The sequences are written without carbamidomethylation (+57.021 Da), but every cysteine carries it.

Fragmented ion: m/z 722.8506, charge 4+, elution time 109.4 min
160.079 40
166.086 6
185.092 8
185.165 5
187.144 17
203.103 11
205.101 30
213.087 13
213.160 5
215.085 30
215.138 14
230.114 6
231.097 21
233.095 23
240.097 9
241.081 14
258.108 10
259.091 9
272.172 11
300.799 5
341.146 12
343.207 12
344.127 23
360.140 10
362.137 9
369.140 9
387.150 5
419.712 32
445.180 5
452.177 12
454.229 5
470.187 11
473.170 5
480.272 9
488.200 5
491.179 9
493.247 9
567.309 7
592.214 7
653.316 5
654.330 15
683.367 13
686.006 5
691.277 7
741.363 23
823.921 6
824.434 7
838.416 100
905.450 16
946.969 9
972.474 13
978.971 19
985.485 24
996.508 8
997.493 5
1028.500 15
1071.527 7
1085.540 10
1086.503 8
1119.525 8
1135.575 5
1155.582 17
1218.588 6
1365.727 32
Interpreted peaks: 838.416 [y8]; 1365.727 [y13]; 419.712 [y8(2+)]; 215.085 [b2-H2O]; 205.101 [a2]; 985.485 [y9]; 233.095 [b2]; 344.127 [b3-H2O]; 741.363 [y7]; 231.097 [internal TE]; 978.971 [y18(2+)]; 1155.582 [y11]; 187.144 [internal TL-CO]; 905.450 [y17(2+)]; 1028.500 [y19(2+)]; 654.330 [y6]; 215.138 [internal TL]; 241.081 [internal EE-H2O]; 213.087 [internal TE-H2O]; 683.367 [y13(2+)]; 343.207 [y3]; 203.103 [internal TE-CO]; 272.172 [y2]; 258.108 [internal EQ]; 360.140 [internal TEE]; 259.091 [internal EE]; 362.137 [b3]; 480.272 [y4]; 369.140 [internal EEQ-H2O]; 946.969 [y18-CH4SO(2+)]; 491.179 [b4]; 240.097 [internal EQ-H2O]; 493.247 [y9(2+)]; 185.092 [internal PS]; 996.508 [y19-CH4SO(2+)]; 230.114 [internal QT]; 823.921 [y16(2+)]; 1135.575 [y21(2+)]; 185.165 [internal LV-CO]; 445.180 [internal YSGH]; 473.170 [b4-H2O]; 686.006 [y19(3+)]; 488.200 [internal TEEQ]; 387.150 [internal EEQ]; 213.160 [internal LV]
Ranked matches:
1) MTEEQTLVM[+15.9949]YSGHPLGLFPSSSHAPR (99%)
Molecular formula: C126H194N34O40S2
Calculated mass: 2887.3633 Da
Mass error: +3.5 ppm
Share of listed intensity explained: 79%
Cleavages seen: 17 of 25
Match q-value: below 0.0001
Protein's organism: Rattus norvegicus
Observed mass: 2887.373 Da

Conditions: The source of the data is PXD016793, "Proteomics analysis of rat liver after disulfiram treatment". The sample was obtained from Rattus norvegicus. Sample details: strain: Sprague-Dawley; material: liver; treatment: none (standard diet alone); dose: 0 mg/kg body weight; medium: standard diet; time: 12 weeks. Digestion enzyme: trypsin. The fragmentation method was HCD, and the measurements were made on Q Exactive.